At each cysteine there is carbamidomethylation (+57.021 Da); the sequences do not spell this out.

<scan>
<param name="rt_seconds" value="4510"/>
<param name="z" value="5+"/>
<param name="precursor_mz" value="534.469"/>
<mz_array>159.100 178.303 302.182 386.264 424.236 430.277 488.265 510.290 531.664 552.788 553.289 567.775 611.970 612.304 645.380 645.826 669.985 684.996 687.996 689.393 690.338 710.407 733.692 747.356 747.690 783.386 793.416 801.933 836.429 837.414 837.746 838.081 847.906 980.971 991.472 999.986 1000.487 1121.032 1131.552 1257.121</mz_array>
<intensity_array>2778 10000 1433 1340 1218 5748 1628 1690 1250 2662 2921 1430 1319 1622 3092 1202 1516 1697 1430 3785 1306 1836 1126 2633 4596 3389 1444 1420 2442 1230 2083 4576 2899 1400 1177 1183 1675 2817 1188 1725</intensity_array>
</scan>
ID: AAAAKSTAM(+15.99)EETAIWEQHTVTLHR
Conf.: 99%
Alternative assignments: none found
Modifications: oxidation on M9 | Monoisotopic mass: 2667.3075 Da | Share of listed intensity explained: 60% | Bonds covered: 12 of 23 | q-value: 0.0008 | Source protein: Tight junction protein 1 (TJP1, Q07157) | Neutral mass: 2667.309 Da | Order not shown by the fragments: S6-A8, E10-I14, T19-V20, T21-H23
Interpreted peaks:
430.277	c5
747.690	z19^3+ isotope
838.081	c23^3+ isotope
689.393	c8
783.386	c15^2+
553.289	z9^2+ isotope
847.906	c16^2+
159.100	z1
552.788	z9^2+
747.356	z19^3+
836.429	c9
837.746	c23^3+
710.407	z6
510.290	z4
488.265	z8^2+
612.304	z15^3+ isotope
302.182	c4
611.970	z15^3+
690.338	c14^2+
837.414	z22^3+
424.236	z7^2+
645.826	z10^2+

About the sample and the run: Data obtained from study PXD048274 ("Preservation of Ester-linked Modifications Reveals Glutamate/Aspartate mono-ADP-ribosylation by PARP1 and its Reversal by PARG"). Origin (species): Homo sapiens. The study develops sample preparation that preserves labile ester-linked modifications to detect aspartate/glutamate mono-ADP-ribosylation by PARP1 and its removal by PARG. These runs are mono-ADP-ribose peptide enrichments (AbD43647 antibody) from H2O2-treated HPF1 knockout U2OS cells, prepared as whole cell lysate or nuclear soluble fraction and acquired with HCD- or ETD-based methods. Sample details: strain: U2OS; material: cells; genotype: HPF1 knockout; treatment: hydrogen peroxide; dose: 2 mM; time: 10 min; extract: nuclear soluble fraction, mono-ADP-ribose peptide enrichment. Proteolysis was carried out with trypsin. Fragment spectra were generated by ETD and measured on Orbitrap Fusion Lumos.